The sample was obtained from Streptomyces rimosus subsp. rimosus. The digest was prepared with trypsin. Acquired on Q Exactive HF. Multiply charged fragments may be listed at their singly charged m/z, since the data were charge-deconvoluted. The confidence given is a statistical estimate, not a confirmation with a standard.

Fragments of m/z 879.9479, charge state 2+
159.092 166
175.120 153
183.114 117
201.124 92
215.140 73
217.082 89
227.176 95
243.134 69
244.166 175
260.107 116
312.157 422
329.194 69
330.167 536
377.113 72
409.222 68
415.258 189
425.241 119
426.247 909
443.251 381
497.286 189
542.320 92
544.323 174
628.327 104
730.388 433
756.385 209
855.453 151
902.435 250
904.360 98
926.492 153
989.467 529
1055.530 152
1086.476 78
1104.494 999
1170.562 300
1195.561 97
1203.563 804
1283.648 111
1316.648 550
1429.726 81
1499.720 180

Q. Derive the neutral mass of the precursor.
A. First m/z − 1.00728, then × 2: 1757.881 Da.

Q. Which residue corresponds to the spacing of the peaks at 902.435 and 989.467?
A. Gap 87.032: serine (S), residue mass 87.032.

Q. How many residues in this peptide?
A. Residue count: 17.

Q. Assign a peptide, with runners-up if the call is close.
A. LSEILVDSGDGEGAQLR 0.99

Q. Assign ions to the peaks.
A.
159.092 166 unknown
175.120 153 y1+
183.114 117 b2-H2O+
201.124 92 b2+
215.140 73 int. EI-CO
217.082 89 int. SE
227.176 95 int. IL
243.134 69 int. EI
244.166 175 unknown
260.107 116 unknown
312.157 422 b3-H2O+
329.194 69 unknown
330.167 536 b3+
377.113 72 unknown
409.222 68 unknown
415.258 189 a4+
425.241 119 b4-H2O+
426.247 909 unknown
443.251 381 b4+
497.286 189 unknown
542.320 92 unknown
544.323 174 y5+
628.327 104 unknown
730.388 433 y7+
756.385 209 unknown
855.453 151 unknown
902.435 250 y9+
904.360 98 unknown
926.492 153 unknown
989.467 529 y10+
1055.530 152 unknown
1086.476 78 y11-H2O+
1104.494 999 y11+
1170.562 300 unknown
1195.561 97 unknown
1203.563 804 y12+
1283.648 111 unknown
1316.648 550 y13+
1429.726 81 y14+
1499.720 180 unknown

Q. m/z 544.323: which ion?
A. That's y5+ at m/z 544.323, in other words the last 5 residues (GAQLR), charge 1+.

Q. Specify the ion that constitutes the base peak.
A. m/z 1104.494: y11+, the last 11 residues (DSGDGEGAQLR), charge 1+.